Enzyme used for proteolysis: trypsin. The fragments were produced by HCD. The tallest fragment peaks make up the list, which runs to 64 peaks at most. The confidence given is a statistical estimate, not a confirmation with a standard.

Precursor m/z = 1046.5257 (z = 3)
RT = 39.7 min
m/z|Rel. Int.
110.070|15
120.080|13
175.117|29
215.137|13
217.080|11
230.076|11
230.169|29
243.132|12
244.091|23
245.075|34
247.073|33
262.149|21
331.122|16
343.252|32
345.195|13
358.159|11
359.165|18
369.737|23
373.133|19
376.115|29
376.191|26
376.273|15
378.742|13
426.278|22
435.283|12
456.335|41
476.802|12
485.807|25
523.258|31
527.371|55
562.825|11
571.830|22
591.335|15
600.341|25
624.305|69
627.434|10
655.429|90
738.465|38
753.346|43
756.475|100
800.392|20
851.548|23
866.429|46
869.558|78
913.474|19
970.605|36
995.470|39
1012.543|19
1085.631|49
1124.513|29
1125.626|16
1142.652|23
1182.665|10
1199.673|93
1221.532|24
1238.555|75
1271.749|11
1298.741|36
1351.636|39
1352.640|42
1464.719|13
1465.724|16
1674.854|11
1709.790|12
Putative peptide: (+229.16)-LLAQTLTDGGVMDELINEELETFNSR
Estimated confidence: 50%
Not ruled out: (+229.16)-ILAQTLTDGGVMDELINEELETFNSR, 50%
Mass alone cannot separate the I and L versions.
Neutral mass: 3136.555 Da
Fragment annotation for the first candidate: 175.12 y1 | 262.15 y2 | 376.19 y3 | 523.26 y4 | 624.31 y5 | 753.35 y6 | 866.43 y7 | 995.47 y8 | 1124.51 y9 | 1238.56 y10 | 1351.64 y11 | 1464.72 y12 | 343.25 b1 | 456.34 b2 | 527.37 b3 | 655.43 b4 | 756.48 b5 | 869.56 b6 | 970.61 b7 | 1085.63 b8 | 1142.65 b9 | 1199.67 b10 | 1298.74 b11 | 359.17 y3-17 | 1221.53 y10-17 | 738.47 b5-18 | 851.55 b6-18 | 1125.63 b9-17 | 627.43 a4 | 215.14 internal-TL | 217.08 internal-TD | 230.08 internal-DGG | 243.13 internal-EL | 244.09 internal-NE | 245.08 internal-DE | 247.07 internal-MD | 331.12 internal-TDGG | 358.16 internal-DEL | 373.13 internal-NEE | 376.12 internal-MDE | 120.08 imm F | 230.17 intact tag | 1352.64 y11 13C | 1465.72 y12 13C